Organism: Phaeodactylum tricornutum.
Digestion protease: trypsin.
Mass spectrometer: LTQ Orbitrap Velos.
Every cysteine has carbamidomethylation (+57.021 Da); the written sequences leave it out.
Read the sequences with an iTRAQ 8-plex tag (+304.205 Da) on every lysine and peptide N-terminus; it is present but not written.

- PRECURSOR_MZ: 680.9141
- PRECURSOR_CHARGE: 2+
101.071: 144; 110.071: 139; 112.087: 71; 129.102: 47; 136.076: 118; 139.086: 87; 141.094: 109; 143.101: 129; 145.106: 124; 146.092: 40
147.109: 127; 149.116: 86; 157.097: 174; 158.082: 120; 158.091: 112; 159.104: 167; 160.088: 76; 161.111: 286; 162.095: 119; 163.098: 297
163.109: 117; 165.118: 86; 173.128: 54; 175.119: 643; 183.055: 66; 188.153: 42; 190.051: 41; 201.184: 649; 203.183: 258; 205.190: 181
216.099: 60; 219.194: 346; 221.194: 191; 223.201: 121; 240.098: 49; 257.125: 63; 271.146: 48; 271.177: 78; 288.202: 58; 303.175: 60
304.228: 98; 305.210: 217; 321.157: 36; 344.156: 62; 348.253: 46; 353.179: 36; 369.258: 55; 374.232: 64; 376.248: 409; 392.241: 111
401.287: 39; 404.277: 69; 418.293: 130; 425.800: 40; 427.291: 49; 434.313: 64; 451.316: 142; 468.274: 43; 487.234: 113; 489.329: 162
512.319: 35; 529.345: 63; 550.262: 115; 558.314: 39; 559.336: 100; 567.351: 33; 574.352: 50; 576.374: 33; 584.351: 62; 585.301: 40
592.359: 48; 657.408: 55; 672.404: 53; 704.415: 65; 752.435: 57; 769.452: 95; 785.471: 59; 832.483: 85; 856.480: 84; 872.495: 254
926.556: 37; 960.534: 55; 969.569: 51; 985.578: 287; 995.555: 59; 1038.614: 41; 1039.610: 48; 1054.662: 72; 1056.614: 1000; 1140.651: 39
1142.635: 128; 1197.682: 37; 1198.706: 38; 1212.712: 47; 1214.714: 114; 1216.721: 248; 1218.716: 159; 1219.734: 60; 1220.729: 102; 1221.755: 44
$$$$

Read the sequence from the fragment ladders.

The 2+ precursor at m/z 680.9141 corresponds to a neutral mass of 1359.814 Da.

Beginning at water plus a proton (19.018), read the y ions from the C-terminus:
y1 175.119: +156.101 = R
y2 288.202: +113.083 = L/I
y3 401.287: +113.085 = L/I
y4 529.345: +128.058 = Q
y5 657.408: +128.063 = Q
y6 785.471: +128.063 = Q
y7 872.495: +87.024 = S
y8 985.578: +113.083 = L/I
Spacing between the final y ion and MH+: 375.24 = A with the terminal +304.21

b ions: N-terminus first, starting mass one proton (1.007):
b1 376.248: +375.241 = A with the terminal +304.21
b2 489.329: +113.081 = L/I
b3 576.374: +87.045 = S
b4 704.415: +128.041 = Q
b5 832.483: +128.068 = Q
b6 960.534: +128.051 = Q
Spacing between the final b ion and MH+ minus water: 382.28 = an open gap

It matches ALSQQQLLR, which is 1359.814 Da by calculation. Telling L from I takes more than these masses.

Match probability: 0.99
Assignments: immonium Q (101.07); immonium R-NH3 (112.09); y1-NH3+ (158.09); y1+ (175.12); y2-NH3+ (271.18); y2+ (288.20); tag ion (305.21); int(SQQ) (344.16); a1+ (348.25); b1+ (376.25); y3+ (401.29); b2+ (489.33); y4-NH3+ (512.32); y4+ (529.35); b3+ (576.37); y5+ (657.41); precursor-NH3++ (672.40); b4+ (704.42); y6+ (785.47); b5+ (832.48); y7+ (872.50); b6+ (960.53); y8+ (985.58); b7-NH3+ (1056.61)